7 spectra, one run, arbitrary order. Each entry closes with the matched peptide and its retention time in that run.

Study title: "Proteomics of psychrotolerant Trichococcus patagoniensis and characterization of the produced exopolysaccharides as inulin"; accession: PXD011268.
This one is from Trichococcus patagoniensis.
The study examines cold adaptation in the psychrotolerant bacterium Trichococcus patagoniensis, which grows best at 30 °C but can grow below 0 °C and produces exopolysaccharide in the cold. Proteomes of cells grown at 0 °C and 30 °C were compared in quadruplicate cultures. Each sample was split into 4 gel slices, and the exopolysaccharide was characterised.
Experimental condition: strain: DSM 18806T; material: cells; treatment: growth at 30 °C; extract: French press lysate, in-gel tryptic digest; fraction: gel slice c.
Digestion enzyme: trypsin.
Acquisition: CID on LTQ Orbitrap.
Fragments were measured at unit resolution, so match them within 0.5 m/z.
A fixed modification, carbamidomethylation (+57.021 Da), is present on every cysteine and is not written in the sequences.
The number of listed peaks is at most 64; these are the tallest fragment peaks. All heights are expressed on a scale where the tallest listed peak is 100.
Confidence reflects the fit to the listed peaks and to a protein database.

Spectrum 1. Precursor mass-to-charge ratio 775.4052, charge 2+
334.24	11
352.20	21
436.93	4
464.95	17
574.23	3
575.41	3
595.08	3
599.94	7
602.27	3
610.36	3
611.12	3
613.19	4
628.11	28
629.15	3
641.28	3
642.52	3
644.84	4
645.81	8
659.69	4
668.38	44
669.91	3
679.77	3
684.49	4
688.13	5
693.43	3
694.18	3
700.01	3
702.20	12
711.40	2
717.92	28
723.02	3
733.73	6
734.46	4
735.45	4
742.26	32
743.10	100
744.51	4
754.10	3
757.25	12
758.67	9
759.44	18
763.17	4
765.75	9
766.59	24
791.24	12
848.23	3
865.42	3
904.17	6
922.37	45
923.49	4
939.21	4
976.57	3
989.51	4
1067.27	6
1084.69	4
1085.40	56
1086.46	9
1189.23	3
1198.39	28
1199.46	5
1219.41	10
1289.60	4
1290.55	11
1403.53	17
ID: DVHLYYGKNEALK
Confidence: 0.99
Lower-ranked matches: none
Interpreted peaks:
334.24	11 (b3-H2O)
352.20	21 (b3)
436.93	4 (?)
464.95	17 (b4)
574.23	3 (y5)
575.41	3 (?)
595.08	3 (?)
599.94	7 (?)
602.27	3 (?)
610.36	3 (?)
611.12	3 (?)
613.19	4 (?)
628.11	28 (b5)
629.15	3 (b5 isotope)
641.28	3 (?)
642.52	3 (?)
644.84	4 (?)
645.81	8 (b11++)
659.69	4 (?)
668.38	44 (y11++)
669.91	3 (?)
679.77	3 (?)
684.49	4 (?)
688.13	5 (?)
693.43	3 (?)
694.18	3 (?)
700.01	3 (?)
702.20	12 (y6)
711.40	2 (?)
717.92	28 (y12++)
723.02	3 (?)
733.73	6 (?)
734.46	4 (?)
735.45	4 (?)
742.26	32 (y7-NH3)
743.10	100 (?)
744.51	4 (?)
754.10	3 (?)
757.25	12 (?)
758.67	9 (?)
759.44	18 (y7)
763.17	4 (a6)
765.75	9 (?)
766.59	24 (p-H2O++)
791.24	12 (b6)
848.23	3 (b7)
865.42	3 (?)
904.17	6 (?)
922.37	45 (y8)
923.49	4 (y8 isotope)
939.21	4 (?)
976.57	3 (?)
989.51	4 (?)
1067.27	6 (y9-H2O)
1084.69	4 (?)
1085.40	56 (y9)
1086.46	9 (y9 isotope)
1189.23	3 (?)
1198.39	28 (y10)
1199.46	5 (y10 isotope)
1219.41	10 (b10)
1289.60	4 (?)
1290.55	11 (b11)
1403.53	17 (b12)
tR = 21.9 min

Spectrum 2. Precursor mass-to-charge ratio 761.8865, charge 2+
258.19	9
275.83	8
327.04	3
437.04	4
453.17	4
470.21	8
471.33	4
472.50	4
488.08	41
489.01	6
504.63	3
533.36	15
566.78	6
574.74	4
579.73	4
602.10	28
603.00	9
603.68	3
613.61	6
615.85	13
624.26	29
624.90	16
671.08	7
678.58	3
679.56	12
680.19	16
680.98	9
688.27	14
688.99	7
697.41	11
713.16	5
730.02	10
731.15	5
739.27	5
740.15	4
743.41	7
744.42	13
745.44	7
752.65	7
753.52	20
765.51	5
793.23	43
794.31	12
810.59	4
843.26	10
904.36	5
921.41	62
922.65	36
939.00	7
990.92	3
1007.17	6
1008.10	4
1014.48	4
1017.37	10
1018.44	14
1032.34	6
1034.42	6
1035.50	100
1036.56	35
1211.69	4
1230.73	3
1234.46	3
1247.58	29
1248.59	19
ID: RGVGYFLKNPDQE
Confidence: 0.99
Lower-ranked matches: none
Interpreted peaks:
258.19	9 (?)
275.83	8 (?)
327.04	3 (?)
437.04	4 (?)
453.17	4 (?)
470.21	8 (?)
471.33	4 (?)
472.50	4 (?)
488.08	41 (y4)
489.01	6 (y4 isotope)
504.63	3 (?)
533.36	15 (b5)
566.78	6 (?)
574.74	4 (?)
579.73	4 (?)
602.10	28 (y5)
603.00	9 (y5 isotope)
603.68	3 (?)
613.61	6 (?)
615.85	13 (?)
624.26	29 (b11++)
624.90	16 (?)
671.08	7 (?)
678.58	3 (?)
679.56	12 (?)
680.19	16 (b6)
680.98	9 (?)
688.27	14 (b12++)
688.99	7 (?)
697.41	11 (?)
713.16	5 (y6-NH3)
730.02	10 (?)
731.15	5 (?)
739.27	5 (?)
740.15	4 (?)
743.41	7 (?)
744.42	13 (?)
745.44	7 (?)
752.65	7 (?)
753.52	20 (p-NH3++)
765.51	5 (?)
793.23	43 (b7)
794.31	12 (b7 isotope)
810.59	4 (?)
843.26	10 (y7)
904.36	5 (b8-NH3)
921.41	62 (b8)
922.65	36 (?)
939.00	7 (?)
990.92	3 (?)
1007.17	6 (?)
1008.10	4 (?)
1014.48	4 (?)
1017.37	10 (b9-H2O)
1018.44	14 (b9-NH3)
1032.34	6 (?)
1034.42	6 (?)
1035.50	100 (b9)
1036.56	35 (b9 isotope)
1211.69	4 (?)
1230.73	3 (?)
1234.46	3 (?)
1247.58	29 (b11)
1248.59	19 (b11 isotope)
tR = 26.4 min

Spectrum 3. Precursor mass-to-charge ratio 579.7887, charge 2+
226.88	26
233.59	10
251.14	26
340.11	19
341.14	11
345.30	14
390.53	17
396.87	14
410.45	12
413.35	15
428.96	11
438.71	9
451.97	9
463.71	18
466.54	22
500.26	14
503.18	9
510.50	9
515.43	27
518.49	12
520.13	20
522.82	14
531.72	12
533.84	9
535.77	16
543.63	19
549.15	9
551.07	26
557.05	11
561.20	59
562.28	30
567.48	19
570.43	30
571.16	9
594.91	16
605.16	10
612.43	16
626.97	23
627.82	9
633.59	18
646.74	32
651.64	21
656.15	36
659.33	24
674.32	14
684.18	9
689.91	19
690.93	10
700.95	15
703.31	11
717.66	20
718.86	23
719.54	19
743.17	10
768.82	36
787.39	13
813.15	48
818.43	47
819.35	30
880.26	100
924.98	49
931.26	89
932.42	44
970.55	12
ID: DYYDVLGVSK
Confidence: 0.95
Lower-ranked matches: none
Interpreted peaks:
226.88	26 (?)
233.59	10 (?)
251.14	26 (?)
340.11	19 (?)
341.14	11 (?)
345.30	14 (?)
390.53	17 (?)
396.87	14 (?)
410.45	12 (?)
413.35	15 (?)
428.96	11 (?)
438.71	9 (?)
451.97	9 (?)
463.71	18 (?)
466.54	22 (?)
500.26	14 (?)
503.18	9 (y5)
510.50	9 (?)
515.43	27 (?)
518.49	12 (?)
520.13	20 (?)
522.82	14 (?)
531.72	12 (?)
533.84	9 (?)
535.77	16 (?)
543.63	19 (?)
549.15	9 (?)
551.07	26 (?)
557.05	11 (b4)
561.20	59 (?)
562.28	30 (?)
567.48	19 (?)
570.43	30 (?)
571.16	9 (?)
594.91	16 (?)
605.16	10 (?)
612.43	16 (?)
626.97	23 (?)
627.82	9 (?)
633.59	18 (?)
646.74	32 (?)
651.64	21 (?)
656.15	36 (b5)
659.33	24 (?)
674.32	14 (?)
684.18	9 (?)
689.91	19 (?)
690.93	10 (?)
700.95	15 (?)
703.31	11 (?)
717.66	20 (?)
718.86	23 (?)
719.54	19 (?)
743.17	10 (?)
768.82	36 (?)
787.39	13 (?)
813.15	48 (?)
818.43	47 (?)
819.35	30 (?)
880.26	100 (y8)
924.98	49 (?)
931.26	89 (?)
932.42	44 (?)
970.55	12 (?)
tR = 32.7 min

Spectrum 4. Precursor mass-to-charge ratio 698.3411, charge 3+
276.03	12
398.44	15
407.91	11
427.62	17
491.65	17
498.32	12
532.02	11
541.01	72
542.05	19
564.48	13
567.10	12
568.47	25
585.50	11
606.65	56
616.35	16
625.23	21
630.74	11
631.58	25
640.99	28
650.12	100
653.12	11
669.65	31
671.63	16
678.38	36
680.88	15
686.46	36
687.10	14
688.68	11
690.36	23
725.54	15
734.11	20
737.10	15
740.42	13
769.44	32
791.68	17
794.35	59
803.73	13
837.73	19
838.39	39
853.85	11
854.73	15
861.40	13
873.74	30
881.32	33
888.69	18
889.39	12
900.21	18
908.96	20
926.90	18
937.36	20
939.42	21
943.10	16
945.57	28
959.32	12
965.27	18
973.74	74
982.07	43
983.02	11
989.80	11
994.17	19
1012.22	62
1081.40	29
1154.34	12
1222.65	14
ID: HTIIM(+15.99)LAEGVMSGNEFAEK
Confidence: 0.99
Lower-ranked matches: none
Interpreted peaks:
276.03	12 (y2)
398.44	15 (?)
407.91	11 (?)
427.62	17 (?)
491.65	17 (b9++)
498.32	12 (?)
532.02	11 (?)
541.01	72 (b10++)
542.05	19 (?)
564.48	13 (?)
567.10	12 (?)
568.47	25 (?)
585.50	11 (?)
606.65	56 (b11++)
616.35	16 (?)
625.23	21 (?)
630.74	11 (?)
631.58	25 (?)
640.99	28 (?)
650.12	100 (b12++)
653.12	11 (?)
669.65	31 (b13-H2O++)
671.63	16 (?)
678.38	36 (?)
680.88	15 (?)
686.46	36 (?)
687.10	14 (?)
688.68	11 (?)
690.36	23 (?)
725.54	15 (?)
734.11	20 (?)
737.10	15 (y6)
740.42	13 (?)
769.44	32 (?)
791.68	17 (?)
794.35	59 (y7)
803.73	13 (?)
837.73	19 (?)
838.39	39 (?)
853.85	11 (?)
854.73	15 (?)
861.40	13 (?)
873.74	30 (b16++)
881.32	33 (y8)
888.69	18 (?)
889.39	12 (?)
900.21	18 (?)
908.96	20 (?)
926.90	18 (?)
937.36	20 (?)
939.42	21 (?)
943.10	16 (?)
945.57	28 (?)
959.32	12 (?)
965.27	18 (?)
973.74	74 (b18++)
982.07	43 (?)
983.02	11 (?)
989.80	11 (?)
994.17	19 (?)
1012.22	62 (y9)
1081.40	29 (b10)
1154.34	12 (?)
1222.65	14 (?)
tR = 46.8 min

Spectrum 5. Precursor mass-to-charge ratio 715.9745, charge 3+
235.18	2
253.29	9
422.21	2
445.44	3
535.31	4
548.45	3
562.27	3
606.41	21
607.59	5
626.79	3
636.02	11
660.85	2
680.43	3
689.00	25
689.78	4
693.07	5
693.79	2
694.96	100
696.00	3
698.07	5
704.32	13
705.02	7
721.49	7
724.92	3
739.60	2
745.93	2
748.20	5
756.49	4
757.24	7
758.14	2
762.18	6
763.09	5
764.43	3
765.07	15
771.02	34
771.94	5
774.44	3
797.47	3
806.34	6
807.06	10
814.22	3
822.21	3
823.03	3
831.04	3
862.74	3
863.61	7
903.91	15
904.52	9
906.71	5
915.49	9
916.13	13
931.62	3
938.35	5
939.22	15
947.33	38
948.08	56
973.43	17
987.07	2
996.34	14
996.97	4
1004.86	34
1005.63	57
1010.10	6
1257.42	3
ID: HDSYDRDSFM(+15.99)NGVALSCR
Confidence: 0.99
Lower-ranked matches: none
Interpreted peaks:
235.18	2 (b2-H2O)
253.29	9 (b2)
422.21	2 (y3)
445.44	3 (b7++)
535.31	4 (y4)
548.45	3 (?)
562.27	3 (b9++)
606.41	21 (y5)
607.59	5 (y5 isotope)
626.79	3 (?)
636.02	11 (b10++)
660.85	2 (?)
680.43	3 (?)
689.00	25 (?)
689.78	4 (?)
693.07	5 (b11++)
693.79	2 (?)
694.96	100 (?)
696.00	3 (?)
698.07	5 (?)
704.32	13 (?)
705.02	7 (?)
721.49	7 (b12++)
724.92	3 (?)
739.60	2 (?)
745.93	2 (?)
748.20	5 (?)
756.49	4 (?)
757.24	7 (?)
758.14	2 (?)
762.18	6 (?)
763.09	5 (?)
764.43	3 (?)
765.07	15 (y13++)
771.02	34 (b13++)
771.94	5 (?)
774.44	3 (b6)
797.47	3 (?)
806.34	6 (b14++)
807.06	10 (?)
814.22	3 (?)
822.21	3 (?)
823.03	3 (?)
831.04	3 (?)
862.74	3 (?)
863.61	7 (?)
903.91	15 (y15++)
904.52	9 (?)
906.71	5 (b16++)
915.49	9 (?)
916.13	13 (?)
931.62	3 (?)
938.35	5 (?)
939.22	15 (?)
947.33	38 (y16++)
948.08	56 (?)
973.43	17 (?)
987.07	2 (?)
996.34	14 (y17-H2O++ or y17-NH3++)
996.97	4 (?)
1004.86	34 (y17++)
1005.63	57 (?)
1010.10	6 (?)
1257.42	3 (?)
tR = 22.5 min

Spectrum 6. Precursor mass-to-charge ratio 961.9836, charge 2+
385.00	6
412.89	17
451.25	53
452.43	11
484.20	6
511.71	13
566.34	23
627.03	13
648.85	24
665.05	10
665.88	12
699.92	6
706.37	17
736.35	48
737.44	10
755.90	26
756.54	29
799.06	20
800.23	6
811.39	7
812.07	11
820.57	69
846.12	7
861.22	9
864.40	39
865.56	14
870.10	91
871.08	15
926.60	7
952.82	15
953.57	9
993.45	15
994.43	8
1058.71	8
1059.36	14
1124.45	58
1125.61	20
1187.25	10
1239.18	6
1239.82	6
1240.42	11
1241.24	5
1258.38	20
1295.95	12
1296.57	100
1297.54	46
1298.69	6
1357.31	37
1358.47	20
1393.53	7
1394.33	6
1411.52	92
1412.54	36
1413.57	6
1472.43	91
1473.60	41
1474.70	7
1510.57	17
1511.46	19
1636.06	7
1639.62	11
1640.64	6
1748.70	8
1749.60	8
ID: ALVEVDGDMEKAVDYLR
Confidence: 0.99
Lower-ranked matches: none
Interpreted peaks:
385.00	6 (a4)
412.89	17 (b4)
451.25	53 (y3)
452.43	11 (y3 isotope)
484.20	6 (a5)
511.71	13 (?)
566.34	23 (y4)
627.03	13 (b6)
648.85	24 (y11++)
665.05	10 (y5)
665.88	12 (?)
699.92	6 (?)
706.37	17 (y12++)
736.35	48 (y6)
737.44	10 (y6 isotope)
755.90	26 (y13++)
756.54	29 (?)
799.06	20 (b8)
800.23	6 (b8 isotope)
811.39	7 (y14-H2O++)
812.07	11 (?)
820.57	69 (y14++)
846.12	7 (?)
861.22	9 (?)
864.40	39 (y7)
865.56	14 (y7 isotope)
870.10	91 (y15++)
871.08	15 (?)
926.60	7 (y16++)
952.82	15 (p-H2O++)
953.57	9 (?)
993.45	15 (y8)
994.43	8 (y8 isotope)
1058.71	8 (?)
1059.36	14 (b10)
1124.45	58 (y9)
1125.61	20 (y9 isotope)
1187.25	10 (b11)
1239.18	6 (?)
1239.82	6 (?)
1240.42	11 (b12-H2O)
1241.24	5 (b12-H2O isotope)
1258.38	20 (b12)
1295.95	12 (?)
1296.57	100 (y11)
1297.54	46 (y11 isotope)
1298.69	6 (?)
1357.31	37 (b13)
1358.47	20 (b13 isotope)
1393.53	7 (y12-H2O)
1394.33	6 (y12-H2O isotope)
1411.52	92 (y12)
1412.54	36 (y12 isotope)
1413.57	6 (?)
1472.43	91 (b14)
1473.60	41 (b14 isotope)
1474.70	7 (?)
1510.57	17 (y13)
1511.46	19 (y13 isotope)
1636.06	7 (?)
1639.62	11 (y14)
1640.64	6 (y14 isotope)
1748.70	8 (b16)
1749.60	8 (b16 isotope)
tR = 40.5 min

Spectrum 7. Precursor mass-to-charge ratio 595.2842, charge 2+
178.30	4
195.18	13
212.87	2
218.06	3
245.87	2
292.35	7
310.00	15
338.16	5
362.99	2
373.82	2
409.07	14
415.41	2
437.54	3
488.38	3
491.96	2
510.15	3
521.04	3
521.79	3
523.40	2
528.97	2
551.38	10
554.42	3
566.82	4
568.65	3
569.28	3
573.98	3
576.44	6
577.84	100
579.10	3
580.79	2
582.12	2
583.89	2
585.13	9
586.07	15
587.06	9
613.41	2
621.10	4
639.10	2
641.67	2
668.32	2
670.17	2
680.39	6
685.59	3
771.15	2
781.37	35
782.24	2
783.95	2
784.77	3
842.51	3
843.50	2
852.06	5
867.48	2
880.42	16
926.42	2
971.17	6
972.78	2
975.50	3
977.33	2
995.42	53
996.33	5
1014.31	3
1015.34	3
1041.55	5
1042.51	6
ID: GHDVTENVYR
Confidence: 0.99
Lower-ranked matches: none
Interpreted peaks:
178.30	4 (?)
195.18	13 (b2)
212.87	2 (?)
218.06	3 (?)
245.87	2 (?)
292.35	7 (?)
310.00	15 (b3)
338.16	5 (y2)
362.99	2 (?)
373.82	2 (?)
409.07	14 (b4)
415.41	2 (?)
437.54	3 (?)
488.38	3 (?)
491.96	2 (?)
510.15	3 (b5)
521.04	3 (?)
521.79	3 (?)
523.40	2 (?)
528.97	2 (?)
551.38	10 (y4)
554.42	3 (?)
566.82	4 (y9++)
568.65	3 (?)
569.28	3 (?)
573.98	3 (?)
576.44	6 (?)
577.84	100 (?)
579.10	3 (?)
580.79	2 (?)
582.12	2 (?)
583.89	2 (?)
585.13	9 (?)
586.07	15 (p-H2O++)
587.06	9 (?)
613.41	2 (?)
621.10	4 (b6-H2O)
639.10	2 (b6)
641.67	2 (?)
668.32	2 (?)
670.17	2 (?)
680.39	6 (y5)
685.59	3 (?)
771.15	2 (?)
781.37	35 (y6)
782.24	2 (y6 isotope)
783.95	2 (?)
784.77	3 (?)
842.51	3 (?)
843.50	2 (?)
852.06	5 (?)
867.48	2 (?)
880.42	16 (y7)
926.42	2 (?)
971.17	6 (?)
972.78	2 (?)
975.50	3 (?)
977.33	2 (?)
995.42	53 (y8)
996.33	5 (y8 isotope)
1014.31	3 (?)
1015.34	3 (b9)
1041.55	5 (?)
1042.51	6 (?)
tR = 14.1 min